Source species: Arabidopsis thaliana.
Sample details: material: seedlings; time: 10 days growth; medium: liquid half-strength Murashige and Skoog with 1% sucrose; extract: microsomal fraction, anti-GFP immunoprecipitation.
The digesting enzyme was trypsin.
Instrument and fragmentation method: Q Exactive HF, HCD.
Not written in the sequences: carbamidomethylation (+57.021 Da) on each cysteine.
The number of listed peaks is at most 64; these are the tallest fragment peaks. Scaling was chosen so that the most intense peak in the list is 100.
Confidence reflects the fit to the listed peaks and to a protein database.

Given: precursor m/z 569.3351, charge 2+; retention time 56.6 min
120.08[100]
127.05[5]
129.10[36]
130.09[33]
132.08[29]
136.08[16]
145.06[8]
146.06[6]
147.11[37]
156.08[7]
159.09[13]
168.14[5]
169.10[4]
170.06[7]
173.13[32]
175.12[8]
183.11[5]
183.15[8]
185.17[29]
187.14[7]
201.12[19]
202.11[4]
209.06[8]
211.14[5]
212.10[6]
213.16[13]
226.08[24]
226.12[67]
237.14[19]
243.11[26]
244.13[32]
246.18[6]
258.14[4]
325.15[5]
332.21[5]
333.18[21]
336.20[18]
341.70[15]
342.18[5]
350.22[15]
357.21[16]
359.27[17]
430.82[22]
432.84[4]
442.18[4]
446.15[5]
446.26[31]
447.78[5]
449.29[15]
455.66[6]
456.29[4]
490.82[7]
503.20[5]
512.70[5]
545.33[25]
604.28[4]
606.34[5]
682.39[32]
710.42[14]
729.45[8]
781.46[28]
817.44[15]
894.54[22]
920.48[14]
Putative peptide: (+43.01)-TVLVHVIGEK
Probability: 0.90
Lower-ranked matches: none found
Modifications: carbamylation on the N-terminus; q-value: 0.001; Precursor neutral mass: 1136.656 Da
Peaks accounted for: 129.10: y1-H2O, 130.09: y1-NH3, 145.06: b1, 147.11: y1, 226.12: b2-H2O, 244.13: b2, 258.14: y2-H2O, 333.18: y3, 336.20: internal VHV, 341.70: y6²⁺, 350.22: internal LVH, 357.21: b3, 446.26: y4, 447.78: y8²⁺, 449.29: internal VLVH, 456.29: b4, 545.33: y5, 682.39: y6, 781.46: y7, 894.54: y8